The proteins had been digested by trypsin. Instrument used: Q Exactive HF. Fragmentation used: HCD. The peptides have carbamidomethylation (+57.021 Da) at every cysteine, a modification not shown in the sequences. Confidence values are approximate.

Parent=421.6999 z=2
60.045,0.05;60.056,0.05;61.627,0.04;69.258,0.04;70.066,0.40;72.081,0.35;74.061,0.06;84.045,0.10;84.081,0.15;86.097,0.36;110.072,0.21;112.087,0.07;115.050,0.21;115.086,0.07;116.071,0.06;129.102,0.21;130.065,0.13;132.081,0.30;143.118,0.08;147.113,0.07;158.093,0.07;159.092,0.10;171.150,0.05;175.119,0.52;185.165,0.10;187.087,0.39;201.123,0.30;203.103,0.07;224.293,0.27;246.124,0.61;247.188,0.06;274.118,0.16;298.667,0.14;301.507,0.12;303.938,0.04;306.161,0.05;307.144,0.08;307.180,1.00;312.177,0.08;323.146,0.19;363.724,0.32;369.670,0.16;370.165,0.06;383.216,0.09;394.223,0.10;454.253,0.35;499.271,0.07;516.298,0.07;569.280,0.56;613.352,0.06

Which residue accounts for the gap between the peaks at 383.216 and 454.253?
Subtraction gives 71.037, which matches the residue mass of alanine (A) (71.037).

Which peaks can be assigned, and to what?
y1 = 175.119 | y2 = 312.177 | y3 = 383.216 | y4 = 454.253 | y5 = 569.280 | b2 = 274.118 | y1-17 = 158.093 | y6-17^2 = 369.670 | a1 = 60.045 | a2 = 246.124 | imm H = 110.072 | imm R-17 = 112.087 | imm W = 159.092

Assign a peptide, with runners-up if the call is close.
SWDAAHR - almost certain